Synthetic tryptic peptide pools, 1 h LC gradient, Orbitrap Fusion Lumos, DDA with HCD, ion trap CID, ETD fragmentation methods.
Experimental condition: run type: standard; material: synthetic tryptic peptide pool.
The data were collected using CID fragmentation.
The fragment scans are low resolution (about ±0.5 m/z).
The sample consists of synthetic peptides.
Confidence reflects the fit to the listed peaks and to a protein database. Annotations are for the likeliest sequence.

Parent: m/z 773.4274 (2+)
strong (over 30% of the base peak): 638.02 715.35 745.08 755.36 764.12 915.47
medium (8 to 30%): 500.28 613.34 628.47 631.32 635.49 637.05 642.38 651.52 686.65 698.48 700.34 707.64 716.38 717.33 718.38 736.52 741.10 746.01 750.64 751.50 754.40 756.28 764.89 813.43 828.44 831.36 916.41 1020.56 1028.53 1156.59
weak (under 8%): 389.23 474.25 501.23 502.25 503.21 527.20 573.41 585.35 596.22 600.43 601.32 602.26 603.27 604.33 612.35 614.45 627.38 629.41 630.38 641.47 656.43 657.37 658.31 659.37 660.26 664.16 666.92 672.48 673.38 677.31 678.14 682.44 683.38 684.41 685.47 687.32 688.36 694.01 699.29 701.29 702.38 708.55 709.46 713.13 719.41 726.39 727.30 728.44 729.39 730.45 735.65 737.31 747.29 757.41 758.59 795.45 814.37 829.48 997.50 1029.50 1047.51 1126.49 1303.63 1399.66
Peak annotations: y3 +LEK 389.23 | y6 +PTQ 715.35 | y7 +L 828.44 | y8 +S 915.47 | y9 +L 1028.53 | y10 +Q 1156.59 | y11++ +L 635.49 | b5 631.32 | b6 +S 718.38 | b7 +L 831.36 | b12 1399.66 | b5-H2O 613.34 | b6-H2O 700.34 | b7-H2O 813.43 | b4-H2O or y4-NH3 500.28 | prec-H2O++ 764.12 | b5-H2O M+1 614.45 | y6 M+1 716.38 | b6 M+1 719.41 | y7 M+1 829.48 | y8 M+1 916.41
Suggested sequence: EFLQLSLPTQLEK - 99%
Modified residues: none | Elemental formula: C71H116N16O22 | Error: -3.1 ppm | Backbone bonds with an ion: 8 of 12 | Peptide ends: one end was not made by the enzyme | Residues whose order the peaks leave open: E1-F2, P8-Q10, L11-E12